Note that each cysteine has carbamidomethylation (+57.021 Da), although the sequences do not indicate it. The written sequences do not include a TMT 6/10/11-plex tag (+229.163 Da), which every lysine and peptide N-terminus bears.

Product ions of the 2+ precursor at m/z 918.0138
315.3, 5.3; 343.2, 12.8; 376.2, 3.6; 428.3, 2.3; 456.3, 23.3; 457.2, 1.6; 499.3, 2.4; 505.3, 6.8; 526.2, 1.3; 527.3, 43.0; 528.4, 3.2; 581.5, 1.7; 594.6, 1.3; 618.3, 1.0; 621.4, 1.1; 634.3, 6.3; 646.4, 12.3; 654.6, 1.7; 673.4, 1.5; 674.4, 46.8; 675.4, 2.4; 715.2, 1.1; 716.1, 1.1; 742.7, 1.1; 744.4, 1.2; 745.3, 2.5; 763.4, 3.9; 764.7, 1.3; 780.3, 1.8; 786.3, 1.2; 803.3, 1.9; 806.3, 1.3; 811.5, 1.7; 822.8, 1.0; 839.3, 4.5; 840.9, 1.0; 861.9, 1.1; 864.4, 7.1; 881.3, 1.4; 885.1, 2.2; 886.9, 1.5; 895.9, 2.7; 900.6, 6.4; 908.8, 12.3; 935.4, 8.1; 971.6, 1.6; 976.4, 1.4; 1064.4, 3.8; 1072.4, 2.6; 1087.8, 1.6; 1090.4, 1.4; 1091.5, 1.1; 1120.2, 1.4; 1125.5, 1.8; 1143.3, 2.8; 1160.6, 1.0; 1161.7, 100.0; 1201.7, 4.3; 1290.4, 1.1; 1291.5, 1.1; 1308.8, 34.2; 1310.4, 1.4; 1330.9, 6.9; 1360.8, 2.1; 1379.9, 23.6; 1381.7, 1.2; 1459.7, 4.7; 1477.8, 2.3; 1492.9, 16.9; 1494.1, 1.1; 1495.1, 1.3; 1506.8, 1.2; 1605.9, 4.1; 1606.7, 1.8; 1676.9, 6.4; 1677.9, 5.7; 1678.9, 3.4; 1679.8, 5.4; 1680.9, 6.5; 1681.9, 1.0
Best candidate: LLAFPEATEEEK
Estimated confidence: very strong, 99%
Formula: C78[13C]8H137N15[15N]2O26
Calculated monoisotopic mass: 1834.0130 Da
Share of listed intensity explained: 80%
Backbone bonds with an ion: 11 of 11
Observed mass: 1834.013 Da
Termini: one end was not made by the enzyme
Order taken from the database: none
Fragment assignments:
- 1161.7: y8+
- 674.4: b4+
- 527.3: b3+
- 1308.8: y9+
- 1379.9: y10+
- 456.3: b2+
- 1492.9: y11+
- 343.2: b1+
- 908.8: prec-H2O++
- 646.4: a4+
- 935.4: y6+
- 864.4: y5+
- 505.3: y2+
- 900.6: b6+
- 634.3: y3+
- 315.3: a1+
- 1459.7: b11+
- 1201.7: b9+
- 763.4: y4+
- 1064.4: y7+
- 376.2: y1+
- 528.4: b3+ isotope
- 1072.4: b8+
- 745.3: y4-H2O+
- 499.3: a3+
- 675.4: b4+ isotope
- 428.3: a2+
- 971.6: b7+
- 457.2: b2+ isotope
- 1494.1: y11+ isotope

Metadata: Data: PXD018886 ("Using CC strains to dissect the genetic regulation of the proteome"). The sample material stems from Mus musculus. Peptides were produced with trypsin as the protease. The instrument was Orbitrap Fusion Lumos, and the fragmentation method was CID. Fragment masses are of low resolution, good to about 0.5 m/z.